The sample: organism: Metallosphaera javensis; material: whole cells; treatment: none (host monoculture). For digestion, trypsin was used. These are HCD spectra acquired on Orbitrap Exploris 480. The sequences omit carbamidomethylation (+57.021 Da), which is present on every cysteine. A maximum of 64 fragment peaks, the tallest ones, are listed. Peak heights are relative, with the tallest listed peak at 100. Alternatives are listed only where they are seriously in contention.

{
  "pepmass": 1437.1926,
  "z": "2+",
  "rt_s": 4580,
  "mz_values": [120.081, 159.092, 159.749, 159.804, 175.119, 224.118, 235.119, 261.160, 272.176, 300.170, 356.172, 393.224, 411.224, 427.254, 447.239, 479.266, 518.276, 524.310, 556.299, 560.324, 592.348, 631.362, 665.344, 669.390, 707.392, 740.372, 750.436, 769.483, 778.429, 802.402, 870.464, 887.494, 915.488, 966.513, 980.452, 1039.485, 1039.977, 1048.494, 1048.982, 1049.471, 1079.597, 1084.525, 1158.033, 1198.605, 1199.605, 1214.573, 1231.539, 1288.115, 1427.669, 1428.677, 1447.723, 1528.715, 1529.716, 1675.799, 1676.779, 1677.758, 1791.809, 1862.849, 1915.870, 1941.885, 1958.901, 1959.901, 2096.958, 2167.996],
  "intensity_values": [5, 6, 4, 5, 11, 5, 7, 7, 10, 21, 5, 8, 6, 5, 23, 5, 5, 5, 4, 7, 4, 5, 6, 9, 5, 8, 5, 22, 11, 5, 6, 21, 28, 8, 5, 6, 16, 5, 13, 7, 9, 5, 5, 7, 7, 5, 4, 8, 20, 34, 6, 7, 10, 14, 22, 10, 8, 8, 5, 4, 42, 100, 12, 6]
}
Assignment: WLFLFAHPADFTPVCTTEFAEFAR
Assignment confidence: secure
PTMs: only the fixed ones | Calculated monoisotopic mass: 2872.3683 Da | Error: +0.8 ppm | Explained intensity: 49% | Bonds covered: 13 of 23 | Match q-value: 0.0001 | Neutral mass: 2872.371 Da | Order taken from the database: W1-L2, P8-D10, P13-V14, C15-E18, F19-E21, F22-A23
Assigned peaks: 175.119 y(1) | 393.224 y(3) | 740.372 y(6) | 1231.539 y(10) | 1427.669 y(12) | 1528.715 y(13) | 1958.901 y(17) | 300.170 b(2) | 447.239 b(3) | 560.324 b(4) | 707.392 b(5) | 778.429 b(6) | 915.488 b(7) | 1198.605 b(10) | 1941.885 y(17)-NH3 | 1039.485 y(18)-H2O^2 | 1039.977 y(18)-NH3^2 | 272.176 a(2) | 750.436 a(6) | 887.494 a(7) | 1428.677 prec-NH3^2 | 235.119 int. HP | 261.160 int. LF | 356.172 int. FAH | 479.266 int. FLFA | 120.081 Imm-F | 159.092 Imm-W | 1199.605 b(10) iso1 | 1529.716 y(13) iso1